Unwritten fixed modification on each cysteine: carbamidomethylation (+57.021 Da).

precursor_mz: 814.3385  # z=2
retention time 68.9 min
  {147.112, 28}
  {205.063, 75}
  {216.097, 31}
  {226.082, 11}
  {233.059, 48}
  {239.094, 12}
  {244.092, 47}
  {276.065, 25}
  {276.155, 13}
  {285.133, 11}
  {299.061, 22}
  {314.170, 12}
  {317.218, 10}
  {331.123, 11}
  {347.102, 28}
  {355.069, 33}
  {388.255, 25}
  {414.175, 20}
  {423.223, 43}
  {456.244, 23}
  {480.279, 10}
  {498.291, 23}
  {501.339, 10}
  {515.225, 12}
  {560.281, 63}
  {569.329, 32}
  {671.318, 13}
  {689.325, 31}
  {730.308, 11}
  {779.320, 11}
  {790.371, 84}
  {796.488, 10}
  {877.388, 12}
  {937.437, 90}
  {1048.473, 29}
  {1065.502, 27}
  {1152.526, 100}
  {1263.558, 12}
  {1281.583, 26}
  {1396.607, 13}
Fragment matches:
m/z 147.112: y1 +K
m/z 276.155: y2 +E
m/z 423.223: y3 +F
m/z 560.281: y4 +H
m/z 689.325: y5 +E
m/z 790.371: y6 +T
m/z 937.437: y7 +F
m/z 1065.502: y8 +Q
m/z 1152.526: y9 +S
m/z 1281.583: y10 +E
m/z 1396.607: y11 +N(+0.98)
m/z 347.102: b3 +ACN(+0.98)
m/z 671.318: y5-18
m/z 1048.473: y8-17
m/z 1263.558: y10-18
m/z 216.097: int SQ
m/z 276.065: int CN(+0.98)
m/z 285.133: int HF
m/z 414.175: int EHF
m/z 515.225: int FTEH
Interpretation: ACN(+0.98)ESQFTEHFEK
Match probability: 0.85
Mods: deamidation on N3 | Chemical formula: C69H98N18O26S | Monoisotopic mass: 1626.6620 Da | Backbone bonds with an ion: 11 of 12 | From protein: Uncharacterized protein (B9G79_15205, A0A1Z3NBF5) | Protein positions: 22-34 | Organism: Bdellovibrio bacteriovorus | Neutral mass: 1626.662 Da | Residues the ladder does not order: A1-C2

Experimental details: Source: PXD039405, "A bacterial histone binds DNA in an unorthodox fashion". Protease for the digest: trypsin. Precursors were fragmented using HCD.